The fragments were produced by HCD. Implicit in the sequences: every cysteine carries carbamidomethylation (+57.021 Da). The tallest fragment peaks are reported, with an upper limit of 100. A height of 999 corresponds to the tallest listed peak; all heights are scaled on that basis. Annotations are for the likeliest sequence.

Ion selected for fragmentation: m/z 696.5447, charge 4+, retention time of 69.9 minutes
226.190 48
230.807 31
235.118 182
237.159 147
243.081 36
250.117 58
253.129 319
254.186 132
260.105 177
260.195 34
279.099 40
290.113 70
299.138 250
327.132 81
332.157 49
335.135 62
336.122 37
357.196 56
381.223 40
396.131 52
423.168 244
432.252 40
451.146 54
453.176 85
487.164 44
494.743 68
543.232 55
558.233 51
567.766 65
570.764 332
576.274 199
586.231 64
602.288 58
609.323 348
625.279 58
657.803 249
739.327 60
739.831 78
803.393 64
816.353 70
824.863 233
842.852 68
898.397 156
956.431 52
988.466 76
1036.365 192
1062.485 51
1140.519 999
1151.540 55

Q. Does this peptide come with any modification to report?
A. No.

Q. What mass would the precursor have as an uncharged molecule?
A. 2782.150 Da. Working: subtract the proton mass 1.00728 from the m/z, then multiply by 4.

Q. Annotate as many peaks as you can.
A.
253.13 → y2
381.22 → y3
609.32 → y5
803.39 → y7
988.47 → y9
494.74 → y9++
1151.54 → y10
576.27 → y10++
657.80 → y11++
739.33 → y12++
824.86 → y14++
260.11 → b2
423.17 → b3
586.23 → b4
1036.37 → b8
235.12 → y2-H2O
567.77 → y10-NH3++
816.35 → y14-NH3++
558.23 → a4
279.10 → int. YD
299.14 → int. YY-CO
327.13 → int. YY
335.14 → int. GNY
357.20 → int. PMK
451.15 → int. YDGD
487.16 → int. CYY
739.83 → y12++ 13C

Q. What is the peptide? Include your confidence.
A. VCYYYDGDVGNYYYGQGHPMKPH [0.99]

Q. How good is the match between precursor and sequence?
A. Error -3.0 ppm vs. calculated m/z 696.5468.